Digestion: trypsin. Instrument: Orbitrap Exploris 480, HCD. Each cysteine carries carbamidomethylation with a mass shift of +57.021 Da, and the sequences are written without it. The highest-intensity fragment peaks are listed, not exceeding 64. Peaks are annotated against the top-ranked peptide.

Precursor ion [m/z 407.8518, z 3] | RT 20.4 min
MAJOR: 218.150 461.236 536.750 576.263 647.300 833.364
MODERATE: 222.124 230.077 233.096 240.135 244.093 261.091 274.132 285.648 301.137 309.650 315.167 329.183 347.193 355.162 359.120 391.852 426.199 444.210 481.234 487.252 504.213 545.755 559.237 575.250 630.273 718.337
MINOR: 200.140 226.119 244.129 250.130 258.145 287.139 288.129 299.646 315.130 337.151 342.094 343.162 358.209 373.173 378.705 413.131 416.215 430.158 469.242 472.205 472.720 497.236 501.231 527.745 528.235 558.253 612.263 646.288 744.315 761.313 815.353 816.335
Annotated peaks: 200.14 (y2-H2O), 218.15 (y2), 230.08 (int(DN)), 233.10 (a2), 240.14 (int(EK-H2O)), 244.09 (int(NE)), 244.13 (int(KD)), 258.15 (int(EK)), 261.09 (b2), 288.13 (b5++), 315.13 (b6-NH3++), 315.17 (int(KDA)), 329.18 (y3-H2O), 347.19 (y3), 355.16 (int(EKD-H2O)), 359.12 (int(DNE)), 373.17 (int(EKD)), 430.16 (int(ADNE)), 444.21 (y4-NH3), 461.24 (y4), 472.72 (y9-NH3++), 481.23 (y9++), 504.21 (b4), 536.75 (y10-H2O++), 545.76 (y10++), 558.25 (y5-H2O), 559.24 (y5-NH3), 575.25 (b5), 576.26 (y5), 630.27 (y6-NH3), 646.29 (b6), 647.30 (y6), 718.34 (y7), 761.31 (b7), 815.35 (y8-H2O), 816.34 (y8-NH3), 833.36 (y8)
Likeliest peptide: MEKDAADNEAK 99%
Modified residues: none; Monoisotopic mass: 1220.5343 Da; Share of listed intensity explained: 75%; Bond coverage: 9 of 10; Measured neutral mass: 1220.534 Da